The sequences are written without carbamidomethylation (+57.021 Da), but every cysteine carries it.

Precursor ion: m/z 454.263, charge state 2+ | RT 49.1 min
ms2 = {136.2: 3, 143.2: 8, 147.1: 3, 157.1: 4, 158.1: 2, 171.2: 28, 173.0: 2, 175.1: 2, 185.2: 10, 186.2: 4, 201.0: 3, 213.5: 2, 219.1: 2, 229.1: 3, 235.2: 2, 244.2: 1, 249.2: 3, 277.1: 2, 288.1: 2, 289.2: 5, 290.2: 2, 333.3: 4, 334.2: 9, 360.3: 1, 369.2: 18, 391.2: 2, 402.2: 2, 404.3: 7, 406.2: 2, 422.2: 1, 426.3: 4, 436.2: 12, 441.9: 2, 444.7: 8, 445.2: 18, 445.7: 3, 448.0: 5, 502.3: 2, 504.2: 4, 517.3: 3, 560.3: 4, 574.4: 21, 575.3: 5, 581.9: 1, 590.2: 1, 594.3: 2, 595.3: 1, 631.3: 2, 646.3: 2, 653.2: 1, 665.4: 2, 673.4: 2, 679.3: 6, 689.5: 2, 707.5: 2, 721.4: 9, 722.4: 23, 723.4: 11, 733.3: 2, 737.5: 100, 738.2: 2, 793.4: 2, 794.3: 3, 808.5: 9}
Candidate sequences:
  VAYGIASVK (high)
Molecular formula: C42H70N10O12
Monoisotopic mass: 906.5175 Da
Intensity explained: 58%
Protein match: Autophagy-related protein 27 (AB1Y20_017971, A0AB34JN66)
Order not shown by the fragments: S7-V8
Assigned peaks: imm(Y) at 136.2, a2 at 143.2, y1 at 147.1, b2 at 171.2, y2-17 at 229.1, y3 at 333.3, b3 at 334.2, y7^2 at 369.2, b4 at 391.2, y4 at 404.3, p-18^2 at 445.2, b5 at 504.2, y5 at 517.3, y6 at 574.4, y7 at 737.5, y8 at 808.5

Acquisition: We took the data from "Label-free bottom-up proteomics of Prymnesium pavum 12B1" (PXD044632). In terms of species, the sample is from Prymnesium parvum. The sample: strain: 12B1; material: lyophilized cell pellet; extract: tryptic peptides (urea/SDS lysate). Proteins were cut into peptides with trypsin. Fragmentation: CID; instrument: Orbitrap Fusion. MS2 resolution: low (0.5 m/z tolerance).